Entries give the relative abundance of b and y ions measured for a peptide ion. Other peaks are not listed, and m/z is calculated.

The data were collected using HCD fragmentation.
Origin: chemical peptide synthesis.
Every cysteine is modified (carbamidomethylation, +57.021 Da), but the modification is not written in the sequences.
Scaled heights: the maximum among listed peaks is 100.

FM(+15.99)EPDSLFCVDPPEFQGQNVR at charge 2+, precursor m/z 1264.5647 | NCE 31
(175.119, 2) <y1>
(295.111, 5) <b2>
(388.230, 2) <y3>
(424.154, 5) <b3>
(573.310, 7) <y5>
(701.369, 4) <y6>
(836.349, 4) <b7>
(848.437, 7) <y7>
(977.480, 2) <y8>
(983.418, 3) <b8>
(1052.991, 2) <y18++>
(1074.533, 6) <y9>
(1171.585, 100) <y10>
(1286.612, 10) <y11>
(1357.544, 1) <b11>
(1385.681, 2) <y12>
(1545.711, 6) <y13>
(1692.780, 5) <y14>

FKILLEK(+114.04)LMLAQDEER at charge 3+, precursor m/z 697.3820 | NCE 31
(175.119, 20) <y1>
(276.171, 39) <b2>
(304.162, 14) <y2>
(389.255, 16) <b3>
(433.204, 9) <y3>
(502.339, 14) <b4>
(548.231, 26) <y4>
(615.423, 11) <b5>
(615.868, 7) <b9++>
(673.840, 6) <y10++>
(676.290, 51) <y5>
(738.362, 9) <y11++>
(744.465, 15) <b6>
(747.327, 100) <y6>
(794.904, 17) <y12++>
(851.446, 15) <y13++>
(860.411, 89) <y7>
(907.988, 18) <y14++>
(991.451, 52) <y8>
(1099.687, 7) <b8>
(1104.535, 30) <y9>

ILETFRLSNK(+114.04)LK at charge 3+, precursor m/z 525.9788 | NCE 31
(147.113, 4) <y1>
(227.175, 9) <b2>
(260.197, 2) <y2>
(560.335, 3) <y8++>
(610.859, 18) <y9++>
(658.870, 1) <b10++>
(675.380, 100) <y10++>
(703.410, 2) <y5>
(731.922, 59) <y11++>

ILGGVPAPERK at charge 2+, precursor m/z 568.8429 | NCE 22
(227.175, 10) <b2>
(284.197, 2) <b3>
(303.214, 3) <y2>
(341.218, 7) <b4>
(349.203, 4) <y6++>
(440.287, 35) <b5>
(455.759, 15) <y9++>
(512.301, 9) <y10++>
(529.309, 4) <y4>
(600.346, 1) <y5>
(608.377, 2) <b7>
(697.399, 100) <y6>
(796.468, 2) <y7>
(834.472, 1) <b9>
(853.489, 2) <y8>
(910.510, 17) <y9>

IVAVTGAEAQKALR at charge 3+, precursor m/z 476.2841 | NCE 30
(175.119, 3) <y1>
(213.160, 36) <b2>
(284.197, 11) <b3>
(343.719, 2) <y6++>
(408.240, 4) <y7++>
(443.759, 6) <y8++>
(472.270, 23) <y9++>
(487.335, 10) <y4>
(522.793, 98) <y10++>
(572.328, 29) <y11++>
(607.846, 100) <y12++>
(612.372, 1) <b7>
(615.394, 15) <y5>
(657.380, 23) <y13++>
(686.431, 23) <y6>
(815.473, 21) <y7>
(886.510, 7) <y8>
(943.532, 26) <y9>
(1044.580, 32) <y10>
(1143.648, 1) <y11>

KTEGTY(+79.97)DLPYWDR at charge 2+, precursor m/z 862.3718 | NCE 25
(175.119, 41) <y1>
(230.150, 8) <b2>
(359.193, 28) <b3>
(476.225, 9) <y3>
(736.341, 100) <y5>
(747.800, 10) <y11++>
(798.324, 21) <y12++>
(849.425, 63) <y6>
(875.318, 42) <b7>
(988.402, 38) <b8>
(1248.518, 10) <b10>
(1365.551, 61) <y10>
(1494.594, 12) <y11>
(1549.625, 22) <b12>
(1595.641, 11) <y12>

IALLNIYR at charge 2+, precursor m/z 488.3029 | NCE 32
(175.119, 18) <y1>
(185.128, 56) <b2>
(298.213, 16) <b3>
(338.182, 9) <y2>
(451.266, 9) <y3>
(565.309, 69) <y4>
(678.393, 76) <y5>
(791.477, 100) <y6>
(862.515, 74) <y7>

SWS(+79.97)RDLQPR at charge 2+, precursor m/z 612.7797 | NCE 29
(175.119, 14) <y1>
(272.172, 54) <y2>
(274.119, 7) <b2>
(392.725, 37) <y6++>
(400.230, 13) <y3>
(476.224, 9) <y7++>
(513.314, 100) <y4>
(628.341, 15) <y5>
(712.245, 15) <b5>
(825.329, 8) <b6>
(953.388, 18) <b7>

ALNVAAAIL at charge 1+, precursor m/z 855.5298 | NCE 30
(132.102, 7) <y1>
(185.128, 18) <b2>
(299.171, 77) <b3>
(398.240, 80) <b4>
(469.277, 73) <b5>
(540.314, 100) <b6>
(611.351, 60) <b7>
(724.435, 22) <b8>

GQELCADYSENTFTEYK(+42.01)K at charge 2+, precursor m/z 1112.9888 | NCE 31
(186.087, 100) <b2>
(315.130, 80) <b3>
(317.218, 51) <y2>
(428.214, 12) <b4>
(480.282, 31) <y3>
(609.324, 14) <y4>
(710.372, 47) <y5>
(857.440, 16) <y6>
(1072.531, 17) <y8>
(1288.606, 57) <y10>
(1451.669, 19) <y11>
(1566.696, 15) <y12>
(1637.733, 27) <y13>
(1797.764, 13) <y14>